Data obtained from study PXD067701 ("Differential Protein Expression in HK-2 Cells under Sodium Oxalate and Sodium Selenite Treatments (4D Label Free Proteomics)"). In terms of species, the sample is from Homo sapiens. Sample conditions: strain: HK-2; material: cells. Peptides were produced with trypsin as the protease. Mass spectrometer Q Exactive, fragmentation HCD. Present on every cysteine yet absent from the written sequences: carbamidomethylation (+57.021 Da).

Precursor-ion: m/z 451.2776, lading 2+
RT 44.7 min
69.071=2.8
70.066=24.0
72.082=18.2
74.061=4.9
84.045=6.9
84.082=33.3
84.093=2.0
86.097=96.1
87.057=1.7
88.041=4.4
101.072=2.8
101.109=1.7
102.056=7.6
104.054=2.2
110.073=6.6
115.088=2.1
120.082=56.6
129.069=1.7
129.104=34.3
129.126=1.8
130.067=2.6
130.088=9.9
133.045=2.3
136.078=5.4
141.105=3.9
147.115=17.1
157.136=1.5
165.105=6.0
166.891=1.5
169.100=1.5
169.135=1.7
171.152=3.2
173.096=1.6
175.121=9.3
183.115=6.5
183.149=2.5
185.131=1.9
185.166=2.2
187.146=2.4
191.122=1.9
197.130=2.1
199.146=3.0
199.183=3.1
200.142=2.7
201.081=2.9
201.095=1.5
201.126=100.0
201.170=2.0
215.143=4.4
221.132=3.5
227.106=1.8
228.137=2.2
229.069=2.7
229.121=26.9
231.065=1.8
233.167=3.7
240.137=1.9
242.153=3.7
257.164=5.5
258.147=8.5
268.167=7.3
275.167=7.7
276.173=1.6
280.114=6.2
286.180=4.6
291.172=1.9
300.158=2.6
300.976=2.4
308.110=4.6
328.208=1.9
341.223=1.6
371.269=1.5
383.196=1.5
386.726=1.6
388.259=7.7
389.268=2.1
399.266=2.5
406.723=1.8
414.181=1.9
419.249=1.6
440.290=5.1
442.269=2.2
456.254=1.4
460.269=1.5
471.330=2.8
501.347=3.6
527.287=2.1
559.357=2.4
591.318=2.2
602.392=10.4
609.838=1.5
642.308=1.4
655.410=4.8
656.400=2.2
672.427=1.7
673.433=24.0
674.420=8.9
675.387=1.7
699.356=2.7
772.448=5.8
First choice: DLATLIQK, probability 99%
Precursor error: +14.0 ppm | Matched intensity: 61% | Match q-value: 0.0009 | Source protein: Unconventional myosin-Ib (MYO1B, O43795) | Neutral mass: 900.541 Da | Specificity: one end was not made by the enzyme
Peaks accounted for:
- 74.06: T immonium
- 84.05: Q-NH3 immonium
- 84.08: K-NH3 immonium
- 86.10: L/I immonium
- 88.04: a1
- 101.07: Q immonium
- 101.11: K immonium
- 129.10: y1-H2O
- 130.09: y1-NH3
- 147.12: y1
- 157.14: internal LA-CO
- 173.10: internal AT
- 185.13: internal LA
- 187.15: internal TL-CO
- 197.13: internal TL-H2O
- 201.13: a2
- 215.14: internal TL
- 229.12: b2
- 242.15: internal IQ
- 257.16: y2-H2O
- 258.15: y2-NH3
- 268.17: internal LAT-H2O
- 286.18: internal LAT
- 300.16: b3
- 328.21: y6-H2O²⁺
- 383.20: b4-H2O
- 388.26: y3
- 399.27: internal LATL
- 442.27: precursor-H2O²⁺
- 501.35: y4
- 602.39: y5
- 655.41: y6-H2O
- 656.40: y6-NH3
- 673.43: y6